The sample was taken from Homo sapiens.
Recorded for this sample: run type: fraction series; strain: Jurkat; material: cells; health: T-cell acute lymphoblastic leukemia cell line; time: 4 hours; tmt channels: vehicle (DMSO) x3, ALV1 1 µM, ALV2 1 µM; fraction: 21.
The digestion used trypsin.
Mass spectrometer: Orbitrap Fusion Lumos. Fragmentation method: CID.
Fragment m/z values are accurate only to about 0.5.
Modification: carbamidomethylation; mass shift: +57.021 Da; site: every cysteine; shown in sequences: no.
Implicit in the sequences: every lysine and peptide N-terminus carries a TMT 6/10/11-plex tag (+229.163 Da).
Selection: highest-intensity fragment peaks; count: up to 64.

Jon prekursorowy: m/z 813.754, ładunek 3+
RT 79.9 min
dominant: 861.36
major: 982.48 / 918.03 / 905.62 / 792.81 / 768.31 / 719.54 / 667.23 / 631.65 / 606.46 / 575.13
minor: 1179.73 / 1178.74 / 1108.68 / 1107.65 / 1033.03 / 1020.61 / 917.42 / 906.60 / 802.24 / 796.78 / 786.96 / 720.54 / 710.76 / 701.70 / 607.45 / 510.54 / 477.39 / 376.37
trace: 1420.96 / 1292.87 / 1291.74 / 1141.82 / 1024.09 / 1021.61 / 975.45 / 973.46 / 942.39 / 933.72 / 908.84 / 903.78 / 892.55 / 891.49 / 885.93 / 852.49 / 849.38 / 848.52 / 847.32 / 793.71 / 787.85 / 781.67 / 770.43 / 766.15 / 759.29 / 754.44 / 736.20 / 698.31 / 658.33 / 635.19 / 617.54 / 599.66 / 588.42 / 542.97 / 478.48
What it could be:
  YM(+15.99)LTHQELASDGEIETK (almost certain, 99%)
Chemical formula: C100[13C]8H173N23[15N]2O36S
Theoretical neutral mass: 2438.2405 Da
Matched intensity: 67%
Bond coverage: 13 of 16
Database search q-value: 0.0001
Precursor neutral mass: 2438.240 Da
Interpreted peaks:
  861.36 b13^2+
  631.65 b8^2+
  667.23 b9^2+
  768.31 b11^2+
  606.46 y3
  575.13 b7^2+
  719.54 y4
  905.62 y6
  1107.65 y8
  477.39 y2
  1108.68 y8 M+1
  917.42 b14^2+
  906.60 y6 M+1
  607.45 y3 M+1
  796.78 b12^2+
  1020.61 y7
  510.54 b6^2+
  720.54 y4 M+1
  710.76 b10^2+ or y11^2+
  1178.74 y9
  376.37 y1
  891.49 b5
  1021.61 y7 M+1
  478.48 y2 M+1
  588.42 y3-H2O
  754.44 b4
  1291.74 y10
  766.15 y12-H2O^2+
  892.55 b5 M+1
  1292.87 y10 M+1
  1420.96 y11